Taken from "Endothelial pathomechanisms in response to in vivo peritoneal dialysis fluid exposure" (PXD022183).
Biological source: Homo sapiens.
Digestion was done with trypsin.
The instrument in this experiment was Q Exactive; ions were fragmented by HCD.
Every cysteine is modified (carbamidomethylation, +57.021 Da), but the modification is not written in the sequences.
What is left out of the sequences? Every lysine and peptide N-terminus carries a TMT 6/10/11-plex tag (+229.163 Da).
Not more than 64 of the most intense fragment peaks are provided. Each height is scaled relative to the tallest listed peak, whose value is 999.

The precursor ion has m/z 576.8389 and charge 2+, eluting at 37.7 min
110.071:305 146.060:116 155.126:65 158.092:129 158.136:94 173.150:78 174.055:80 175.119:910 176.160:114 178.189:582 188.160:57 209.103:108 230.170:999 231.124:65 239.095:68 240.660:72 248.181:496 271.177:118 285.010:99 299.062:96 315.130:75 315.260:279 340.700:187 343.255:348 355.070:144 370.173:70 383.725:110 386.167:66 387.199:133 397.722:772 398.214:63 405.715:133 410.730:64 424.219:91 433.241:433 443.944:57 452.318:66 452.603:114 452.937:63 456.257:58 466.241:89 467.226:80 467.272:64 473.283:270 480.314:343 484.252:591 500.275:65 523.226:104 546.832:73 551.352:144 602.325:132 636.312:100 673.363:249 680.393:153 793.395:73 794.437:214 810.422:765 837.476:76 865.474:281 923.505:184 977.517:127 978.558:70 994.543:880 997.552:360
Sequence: IHAENAIR, probability 99%
Modified residues: only the fixed ones
Elemental formula: C47[13C]4H86N15[15N]O14
Mass error: +1.6 ppm
Explained intensity: 58%
Bond coverage: 7 of 7
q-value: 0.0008
Organism: Homo sapiens
Peak annotations:
mz,ion
110.071,imm. H
158.092,y1-NH3
175.119,y1
209.103,int. HA
230.170,intact tag
271.177,y2-NH3
315.130,int. AEN
315.260,a1
340.700,b4²⁺
343.255,b1
386.167,int. AENA
397.722,b5²⁺
405.715,y7²⁺
433.241,b6²⁺
452.318,a2
456.257,y4-NH3
473.283,y4
480.314,b2
551.352,b3
602.325,y5
673.363,y6
680.393,b4
793.395,y7-NH3
794.437,b5
810.422,y7
837.476,a6
865.474,b6
978.558,b7